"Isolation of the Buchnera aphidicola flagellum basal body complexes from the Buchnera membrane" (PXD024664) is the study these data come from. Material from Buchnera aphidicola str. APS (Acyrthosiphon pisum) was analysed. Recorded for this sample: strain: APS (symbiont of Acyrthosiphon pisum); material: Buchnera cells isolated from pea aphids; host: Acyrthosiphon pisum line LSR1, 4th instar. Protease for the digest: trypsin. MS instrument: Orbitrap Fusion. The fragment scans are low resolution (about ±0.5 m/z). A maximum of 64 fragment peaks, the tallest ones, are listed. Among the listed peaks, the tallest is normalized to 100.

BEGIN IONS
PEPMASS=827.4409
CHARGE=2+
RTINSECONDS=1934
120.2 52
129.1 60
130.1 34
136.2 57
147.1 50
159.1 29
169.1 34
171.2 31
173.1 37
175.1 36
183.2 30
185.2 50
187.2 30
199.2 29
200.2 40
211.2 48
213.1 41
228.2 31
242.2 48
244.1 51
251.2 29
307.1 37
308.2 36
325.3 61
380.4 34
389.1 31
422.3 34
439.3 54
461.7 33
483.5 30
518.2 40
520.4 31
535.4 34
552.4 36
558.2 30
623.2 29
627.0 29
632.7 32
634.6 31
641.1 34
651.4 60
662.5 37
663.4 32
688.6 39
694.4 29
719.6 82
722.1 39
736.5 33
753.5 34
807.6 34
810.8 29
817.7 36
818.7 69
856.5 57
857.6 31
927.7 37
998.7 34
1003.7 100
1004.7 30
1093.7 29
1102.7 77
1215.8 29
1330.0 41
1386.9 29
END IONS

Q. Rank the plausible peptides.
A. NPLNLVFHGGSGSNLK
Assignment confidence: 99%
Close rivals: n/a

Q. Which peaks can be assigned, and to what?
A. 1003.7 (y_10) | 719.6 (y_8) | 1102.7 (y_11) | 818.7 (parent-H2O^2+) | 325.3 (b_3) | 651.4 (b_6) | 129.1 (y_1-H2O) | 856.5 (y_9) | 439.3 (b_4) | 120.2 (imm(F)) | 147.1 (y_1) | 1330.0 (y_13) | 518.2 (y_5) | 722.1 (y_14^2+) | 662.5 (y_7) | 552.4 (b_5) | 422.3 (b_4-NH3) | 535.4 (b_5-NH3) | 857.6 (y_9 M+1) | 1004.7 (y_10 M+1) | 1215.8 (y_12)

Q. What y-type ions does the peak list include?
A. y1, y5, y7, y8, y9, y10, y11, y12, y13 and y14.

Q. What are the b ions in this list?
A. b3, b4, b5 and b6.

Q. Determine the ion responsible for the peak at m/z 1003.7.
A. Peak m/z 1003.7 -> y_10: the last 10 residues (FHGGSGSNLK), charge 1+.